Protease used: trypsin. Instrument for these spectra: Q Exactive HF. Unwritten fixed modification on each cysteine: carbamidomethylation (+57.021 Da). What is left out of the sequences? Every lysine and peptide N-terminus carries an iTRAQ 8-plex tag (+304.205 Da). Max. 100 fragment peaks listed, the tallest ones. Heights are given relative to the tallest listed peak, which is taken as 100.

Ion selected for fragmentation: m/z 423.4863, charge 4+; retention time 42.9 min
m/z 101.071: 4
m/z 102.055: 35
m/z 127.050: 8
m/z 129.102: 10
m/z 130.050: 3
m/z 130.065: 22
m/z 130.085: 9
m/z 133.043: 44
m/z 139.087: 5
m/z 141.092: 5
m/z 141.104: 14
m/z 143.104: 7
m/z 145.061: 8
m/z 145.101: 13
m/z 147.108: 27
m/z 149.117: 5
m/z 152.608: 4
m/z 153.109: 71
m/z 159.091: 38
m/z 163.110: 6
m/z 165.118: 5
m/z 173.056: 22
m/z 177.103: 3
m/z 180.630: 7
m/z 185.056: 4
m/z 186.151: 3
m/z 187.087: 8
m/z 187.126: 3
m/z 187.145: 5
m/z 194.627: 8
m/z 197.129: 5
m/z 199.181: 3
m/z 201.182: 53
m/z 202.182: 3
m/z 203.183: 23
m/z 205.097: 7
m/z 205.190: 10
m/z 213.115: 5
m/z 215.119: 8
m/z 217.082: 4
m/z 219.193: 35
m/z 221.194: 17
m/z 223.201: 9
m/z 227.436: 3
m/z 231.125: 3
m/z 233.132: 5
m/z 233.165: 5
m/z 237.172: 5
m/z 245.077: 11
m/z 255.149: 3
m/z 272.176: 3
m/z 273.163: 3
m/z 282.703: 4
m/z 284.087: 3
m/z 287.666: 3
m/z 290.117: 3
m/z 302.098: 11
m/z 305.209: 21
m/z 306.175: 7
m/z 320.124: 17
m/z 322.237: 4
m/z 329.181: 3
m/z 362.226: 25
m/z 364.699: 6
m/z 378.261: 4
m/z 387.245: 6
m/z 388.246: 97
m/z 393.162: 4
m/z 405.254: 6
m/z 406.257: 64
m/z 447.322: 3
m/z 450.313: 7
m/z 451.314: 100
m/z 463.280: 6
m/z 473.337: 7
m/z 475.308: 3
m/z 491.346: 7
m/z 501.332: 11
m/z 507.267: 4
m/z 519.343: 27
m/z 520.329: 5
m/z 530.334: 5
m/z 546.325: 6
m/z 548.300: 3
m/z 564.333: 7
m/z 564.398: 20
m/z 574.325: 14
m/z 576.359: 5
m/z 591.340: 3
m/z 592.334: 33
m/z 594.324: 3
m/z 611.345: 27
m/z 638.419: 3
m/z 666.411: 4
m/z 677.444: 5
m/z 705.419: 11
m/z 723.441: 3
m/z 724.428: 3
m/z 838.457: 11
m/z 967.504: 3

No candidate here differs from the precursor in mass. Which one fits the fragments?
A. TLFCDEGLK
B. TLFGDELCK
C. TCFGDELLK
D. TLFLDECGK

Option B. Matching b and y ions: 6 for A, 10 for B, 4 for C and 4 for D.

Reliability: 0.99
Fragment ions: 102.055: imm. E, 133.043: imm. C(cam), 284.087: int GDE-H2O, 302.098: int GDE, 305.209: cleaved tag, 306.175: y_2^2+, 320.124: int FGD, 378.261: a_1, 406.257: b_1, 451.314: y_1, 491.346: a_2, 501.332: b_2-H2O, 519.343: b_2, 594.324: y_2-NH3, 611.345: y_2, 638.419: a_3, 666.411: b_3, 705.419: b_4-H2O, 723.441: b_4, 724.428: y_3, 838.457: b_5, 967.504: b_6